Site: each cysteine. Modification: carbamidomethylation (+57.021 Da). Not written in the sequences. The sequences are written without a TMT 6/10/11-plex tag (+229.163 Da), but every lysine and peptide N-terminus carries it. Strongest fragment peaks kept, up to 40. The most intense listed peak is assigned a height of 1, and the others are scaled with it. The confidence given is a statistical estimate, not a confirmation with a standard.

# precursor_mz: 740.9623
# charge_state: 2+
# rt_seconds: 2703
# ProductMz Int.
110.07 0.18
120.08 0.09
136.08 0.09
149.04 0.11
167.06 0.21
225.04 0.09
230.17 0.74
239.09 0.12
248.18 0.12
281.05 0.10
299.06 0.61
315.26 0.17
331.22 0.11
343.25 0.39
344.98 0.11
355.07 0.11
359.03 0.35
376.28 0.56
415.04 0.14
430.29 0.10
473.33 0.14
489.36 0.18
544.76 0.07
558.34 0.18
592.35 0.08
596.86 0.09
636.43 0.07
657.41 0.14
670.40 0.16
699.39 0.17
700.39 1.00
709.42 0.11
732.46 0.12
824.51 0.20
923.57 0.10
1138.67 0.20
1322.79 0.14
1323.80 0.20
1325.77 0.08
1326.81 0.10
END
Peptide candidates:
#1 ISQVSTFLK	firm, 99%
Formula: C63[13C]8H119N13[15N]2O18
Theoretical neutral mass: 1479.9067 Da
Bonds covered: 7 of 8
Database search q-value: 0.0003
Taxon: Oceanidesulfovibrio marinus
Measured neutral mass: 1479.910 Da
Matched peaks:
mz,ion
120.08,imm F
230.17,cleaved tag
315.26,a1
343.25,b1
376.28,y1
430.29,b2
489.36,y2
558.34,b3
636.43,y3
657.41,b4
824.51,y5
923.57,y6
1138.67,y8

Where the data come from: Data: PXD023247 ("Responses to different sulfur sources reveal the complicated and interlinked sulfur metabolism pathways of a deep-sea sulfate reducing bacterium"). Material from Oceanidesulfovibrio marinus was analysed. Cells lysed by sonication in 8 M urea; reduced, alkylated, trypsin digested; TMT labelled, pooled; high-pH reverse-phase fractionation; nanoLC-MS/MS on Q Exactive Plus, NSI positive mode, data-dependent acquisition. Sample conditions: run type: fraction series; strain: CS1; material: cells. For digestion, trypsin was used. Tandem mass spectra were obtained on Q Exactive Plus by means of HCD fragmentation.